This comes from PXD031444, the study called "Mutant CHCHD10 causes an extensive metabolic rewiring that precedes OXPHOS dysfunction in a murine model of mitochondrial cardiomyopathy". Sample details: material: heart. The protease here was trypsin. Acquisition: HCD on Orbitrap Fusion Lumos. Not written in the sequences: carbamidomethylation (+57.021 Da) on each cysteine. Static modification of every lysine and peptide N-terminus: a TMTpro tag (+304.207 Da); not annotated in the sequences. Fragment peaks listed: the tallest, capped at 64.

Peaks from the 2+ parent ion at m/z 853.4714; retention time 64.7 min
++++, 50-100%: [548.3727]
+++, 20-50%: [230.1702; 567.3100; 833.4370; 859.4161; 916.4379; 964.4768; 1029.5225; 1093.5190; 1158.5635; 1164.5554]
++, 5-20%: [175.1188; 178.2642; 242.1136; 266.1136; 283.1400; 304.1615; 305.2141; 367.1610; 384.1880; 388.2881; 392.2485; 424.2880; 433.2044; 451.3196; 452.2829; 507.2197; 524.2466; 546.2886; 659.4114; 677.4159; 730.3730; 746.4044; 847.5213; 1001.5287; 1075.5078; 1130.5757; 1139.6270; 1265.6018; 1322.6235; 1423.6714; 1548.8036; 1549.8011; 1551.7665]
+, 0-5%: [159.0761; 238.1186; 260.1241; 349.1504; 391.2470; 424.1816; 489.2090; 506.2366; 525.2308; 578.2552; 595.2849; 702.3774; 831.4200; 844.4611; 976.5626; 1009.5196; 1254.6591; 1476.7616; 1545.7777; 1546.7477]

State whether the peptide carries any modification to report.
No modification to report.

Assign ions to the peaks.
[(305.2141, "tag ion"), (424.2880, "a1"), (451.3196, "y1"), (452.2829, "b1"), (548.3727, "y2"), (567.3100, "b2"), (659.4114, "y3-H2O"), (677.4159, "y3"), (702.3774, "a3"), (730.3730, "b3"), (831.4200, "a4"), (844.4611, "precursor-H2O++"), (847.5213, "y5"), (859.4161, "b4"), (916.4379, "b5"), (976.5626, "y6"), (1001.5287, "a6"), (1029.5225, "b6"), (1130.5757, "a7"), (1139.6270, "y7"), (1158.5635, "b7"), (1254.6591, "y8")]

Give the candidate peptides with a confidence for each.
FDYEGLEPK
How sure: 0.99

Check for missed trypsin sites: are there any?
Count: 0.

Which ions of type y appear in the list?
y1, y2, y3, y5, y6, y7 and y8.

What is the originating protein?
Phosphoglucomutase-like protein 5 (Pgm5, Q8BZF8), residues 433 to 441.